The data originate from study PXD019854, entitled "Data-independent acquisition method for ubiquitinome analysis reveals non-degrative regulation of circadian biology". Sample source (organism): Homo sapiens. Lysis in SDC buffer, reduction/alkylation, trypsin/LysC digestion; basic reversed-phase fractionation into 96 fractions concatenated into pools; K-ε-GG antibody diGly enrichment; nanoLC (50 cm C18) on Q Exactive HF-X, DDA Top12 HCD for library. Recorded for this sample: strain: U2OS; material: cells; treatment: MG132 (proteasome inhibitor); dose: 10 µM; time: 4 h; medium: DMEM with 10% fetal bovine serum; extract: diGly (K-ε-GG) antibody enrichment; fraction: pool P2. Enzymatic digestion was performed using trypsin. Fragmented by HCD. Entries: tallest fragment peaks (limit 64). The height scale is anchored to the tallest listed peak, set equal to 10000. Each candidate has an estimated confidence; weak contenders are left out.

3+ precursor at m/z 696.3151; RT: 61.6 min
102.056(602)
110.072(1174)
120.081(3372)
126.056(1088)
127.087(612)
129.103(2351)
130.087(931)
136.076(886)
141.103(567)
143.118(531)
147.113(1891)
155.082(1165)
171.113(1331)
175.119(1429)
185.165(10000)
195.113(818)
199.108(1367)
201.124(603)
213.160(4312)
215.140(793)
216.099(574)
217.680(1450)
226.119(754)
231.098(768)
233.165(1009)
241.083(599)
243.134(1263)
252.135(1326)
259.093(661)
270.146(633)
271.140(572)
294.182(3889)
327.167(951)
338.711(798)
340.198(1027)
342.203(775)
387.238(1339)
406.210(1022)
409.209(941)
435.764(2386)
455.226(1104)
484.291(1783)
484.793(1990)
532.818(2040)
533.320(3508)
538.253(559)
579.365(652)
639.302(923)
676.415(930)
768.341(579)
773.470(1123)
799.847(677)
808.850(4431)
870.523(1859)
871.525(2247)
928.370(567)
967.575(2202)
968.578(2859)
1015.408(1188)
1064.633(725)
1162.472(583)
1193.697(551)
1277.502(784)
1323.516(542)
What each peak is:
102.056,Imm-E
120.081,Imm-F
129.103,y1-H2O
130.087,y1-NH3
147.113,y1
185.165,a2
213.160,b2
294.182,y2
342.203,b3
409.209,y3
455.226,int(PK(+114.04)D)
538.253,y4
639.302,y5
768.341,y6
799.847,y12-H2O++
808.850,y12++
928.370,y7
1015.408,y8
1162.472,y9
1277.502,y10
Top hit: VLEEPK(+114.04)DFSC(+57.02)ETEDFK
Probability: 0.99
PTMs: a diglycine remnant of ubiquitin on K6 and carbamidomethylation on C10
Molecular formula: C90H135N21O34S
Monoisotopic mass: 2085.9201 Da
Precursor mass error: +1.6 ppm
Share of listed intensity explained: 44%
Organism: Homo sapiens
Residues whose order the peaks leave open: V1-L2, P5-K6
Probable co-eluting peptide: TPAGPPPPPPPPLR/2 at m/z 695.90, with y1 175.119, b2 199.108, b3 270.146, b4 327.167, y5 579.365, y6 676.415, y7 773.470, y8 870.523, y9 967.575, y10 1064.633